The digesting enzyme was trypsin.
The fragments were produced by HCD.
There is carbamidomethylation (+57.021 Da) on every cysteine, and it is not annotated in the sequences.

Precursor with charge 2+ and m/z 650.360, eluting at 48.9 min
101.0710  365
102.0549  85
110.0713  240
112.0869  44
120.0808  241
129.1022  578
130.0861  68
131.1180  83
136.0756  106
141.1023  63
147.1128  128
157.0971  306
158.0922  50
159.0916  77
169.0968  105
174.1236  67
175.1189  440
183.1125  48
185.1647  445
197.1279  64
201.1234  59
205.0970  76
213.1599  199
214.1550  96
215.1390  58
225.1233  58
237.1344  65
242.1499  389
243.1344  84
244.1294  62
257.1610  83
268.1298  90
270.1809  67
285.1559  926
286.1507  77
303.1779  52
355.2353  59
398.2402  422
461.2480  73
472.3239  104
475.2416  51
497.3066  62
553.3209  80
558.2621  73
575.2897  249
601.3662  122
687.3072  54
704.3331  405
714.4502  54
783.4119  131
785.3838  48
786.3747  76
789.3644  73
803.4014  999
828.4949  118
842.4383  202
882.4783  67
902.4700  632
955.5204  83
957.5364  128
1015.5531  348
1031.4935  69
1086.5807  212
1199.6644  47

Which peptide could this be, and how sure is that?
(carb)-LQLVVENSAQR
Confidence: 99%

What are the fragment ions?
175.1189 y1 +R, 303.1779 y2 +Q, 461.2480 y4 +SA, 575.2897 y5 +N, 704.3331 y6 +E, 803.4014 y7 +V, 902.4700 y8 +V, 1015.5531 y9 +L, 157.0971 b1 +(carb)-L, 285.1559 b2 +Q, 398.2402 b3 +L, 497.3066 b4 +V, 158.0922 y1-NH3, 286.1507 y2-NH3, 558.2621 y5-NH3, 687.3072 y6-NH3, 785.3838 y7-H2O, 786.3747 y7-NH3, 268.1298 b2-NH3, 129.1022 a1, 257.1610 a2, 185.1647 internal LV-CO, 213.1599 internal LV, 214.1550 internal QL-CO, 242.1499 internal QL, 101.0710 immonium Q, 102.0549 immonium E, 112.0869 immonium R-NH3

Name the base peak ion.
Ion y7 is the peak at m/z 803.4014: the last 7 residues (VENSAQR), charge 1+.

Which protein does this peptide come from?
Coiled-coil domain-containing protein 22 (CCDC22, O60826), residues 403 to 413.

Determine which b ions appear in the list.
b1, b2, b3 and b4.

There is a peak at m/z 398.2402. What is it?
The ion b3 accounts for m/z 398.2402: the first 3 residues (LQL), charge 1+.